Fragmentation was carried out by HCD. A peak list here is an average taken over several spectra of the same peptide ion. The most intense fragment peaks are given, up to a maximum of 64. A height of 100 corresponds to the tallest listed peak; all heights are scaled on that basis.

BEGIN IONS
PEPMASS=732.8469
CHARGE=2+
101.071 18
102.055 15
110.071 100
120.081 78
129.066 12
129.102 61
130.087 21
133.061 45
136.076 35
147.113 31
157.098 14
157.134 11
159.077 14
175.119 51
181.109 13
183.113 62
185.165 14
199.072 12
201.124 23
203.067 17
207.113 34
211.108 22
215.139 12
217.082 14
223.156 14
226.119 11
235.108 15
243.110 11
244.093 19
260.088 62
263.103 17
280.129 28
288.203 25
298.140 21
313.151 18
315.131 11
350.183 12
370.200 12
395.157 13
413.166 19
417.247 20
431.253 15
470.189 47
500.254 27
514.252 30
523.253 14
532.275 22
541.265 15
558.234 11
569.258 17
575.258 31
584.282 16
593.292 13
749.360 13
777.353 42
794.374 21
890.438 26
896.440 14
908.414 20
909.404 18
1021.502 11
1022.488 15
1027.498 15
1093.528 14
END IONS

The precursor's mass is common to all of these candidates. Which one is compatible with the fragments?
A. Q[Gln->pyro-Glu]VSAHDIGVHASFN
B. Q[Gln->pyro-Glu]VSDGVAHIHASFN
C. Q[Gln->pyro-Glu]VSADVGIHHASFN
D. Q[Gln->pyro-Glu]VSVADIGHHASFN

B

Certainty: 99%
Peak annotations: 110.071 imm. H | 120.081 imm. F | 183.113 a2 | 260.088 SDG internal | 129.102 GV-28 internal | 470.189 b5 | 133.061 y1 | 777.353 b8 | 207.113 SF-28 internal | 575.258 y5 | 514.252 b10^2 | 280.129 y2 | 890.438 b9 | 211.108 b2 | 298.140 b3 | 413.166 b4 | 569.258 b6 | 263.103 y2-17 | 203.067 SD internal | 584.282 y11^2 | 541.265 a6 | 235.108 SF internal | 1027.498 b10 | 159.077 AS internal | 157.098 GV internal | 896.440 y8 | 593.292 b12^2 | 749.360 a8 | 395.157 b4-18 | 558.234 y5-17